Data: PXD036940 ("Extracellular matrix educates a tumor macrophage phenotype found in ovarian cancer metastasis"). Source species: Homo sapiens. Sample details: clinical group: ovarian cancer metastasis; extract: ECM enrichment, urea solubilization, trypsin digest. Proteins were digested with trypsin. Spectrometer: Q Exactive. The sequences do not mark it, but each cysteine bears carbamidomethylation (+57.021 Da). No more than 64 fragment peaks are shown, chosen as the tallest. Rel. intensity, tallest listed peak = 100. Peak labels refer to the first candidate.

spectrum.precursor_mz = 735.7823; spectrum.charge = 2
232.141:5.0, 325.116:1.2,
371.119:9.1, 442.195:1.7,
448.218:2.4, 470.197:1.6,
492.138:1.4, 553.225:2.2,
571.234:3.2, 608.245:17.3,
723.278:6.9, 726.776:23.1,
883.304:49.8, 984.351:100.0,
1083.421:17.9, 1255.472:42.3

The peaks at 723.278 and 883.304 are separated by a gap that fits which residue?
A gap of 160.026 fits cysteine (C) with carbamidomethylation, residue mass 160.031.

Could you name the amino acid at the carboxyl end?
That is arginine (R).

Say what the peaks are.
[(232.14, "y2"), (448.22, "y4"), (608.25, "y5"), (723.28, "y6"), (883.30, "y7"), (984.35, "y8"), (1083.42, "y9"), (1255.47, "y11"), (371.12, "b4-NH3"), (571.23, "b6-NH3"), (726.78, "parent-H2O(2+)"), (492.14, "internal N(+0.98)CTD")]

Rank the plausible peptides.
QSGDVTCN(+0.98)CTDGR
Est. probability: 99%